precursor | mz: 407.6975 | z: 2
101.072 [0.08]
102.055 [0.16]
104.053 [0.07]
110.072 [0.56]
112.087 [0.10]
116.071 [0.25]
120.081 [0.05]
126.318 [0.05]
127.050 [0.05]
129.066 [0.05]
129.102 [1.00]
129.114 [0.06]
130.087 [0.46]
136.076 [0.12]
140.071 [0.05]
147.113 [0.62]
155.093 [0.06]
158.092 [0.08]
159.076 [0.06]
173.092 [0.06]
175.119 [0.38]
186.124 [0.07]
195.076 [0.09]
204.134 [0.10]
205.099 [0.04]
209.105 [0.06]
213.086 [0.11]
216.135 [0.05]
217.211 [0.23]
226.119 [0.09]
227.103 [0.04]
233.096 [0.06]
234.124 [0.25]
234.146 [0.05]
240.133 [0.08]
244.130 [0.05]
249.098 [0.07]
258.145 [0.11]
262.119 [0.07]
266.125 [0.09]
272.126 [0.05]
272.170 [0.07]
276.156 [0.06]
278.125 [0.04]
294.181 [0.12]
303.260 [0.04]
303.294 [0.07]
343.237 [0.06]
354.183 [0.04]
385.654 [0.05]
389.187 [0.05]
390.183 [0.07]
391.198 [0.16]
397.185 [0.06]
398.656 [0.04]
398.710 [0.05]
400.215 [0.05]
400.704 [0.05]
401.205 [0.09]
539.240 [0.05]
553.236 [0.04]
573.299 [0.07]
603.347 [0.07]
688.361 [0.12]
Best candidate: HQAAMEK
Confidence: high
Other contenders: none
PTMs: none | Formula: C33H55N11O11S | Bond coverage: 3 of 6 | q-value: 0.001 | Protein: Serine/threonine-protein kinase TAO1 (TAOK1, Q7L7X3) | Organism: Homo sapiens | Order not shown by the fragments: H1-Q2, A3-M5
Fragment annotation: 147.113 = y1 +K; 276.156 = y2 +E; 266.125 = b2 +HQ; 539.240 = b5 +AAM; 129.102 = y1-18; 130.087 = y1-17; 258.145 = y2-18; 389.187 = y3-18; 249.098 = b2-17; 390.183 = b4-18; 101.072 = imm Q; 102.055 = imm E; 104.053 = imm M; 110.072 = imm H

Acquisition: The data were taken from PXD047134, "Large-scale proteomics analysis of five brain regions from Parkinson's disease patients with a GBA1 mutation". Source species: Homo sapiens. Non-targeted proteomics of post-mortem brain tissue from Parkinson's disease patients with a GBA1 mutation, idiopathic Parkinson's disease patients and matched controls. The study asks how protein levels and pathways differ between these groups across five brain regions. The sample: material: brain tissue; clinical group: idiopathic Parkinson's disease. Proteins were subjected to digestion with trypsin. Measured on Q Exactive HF (HCD).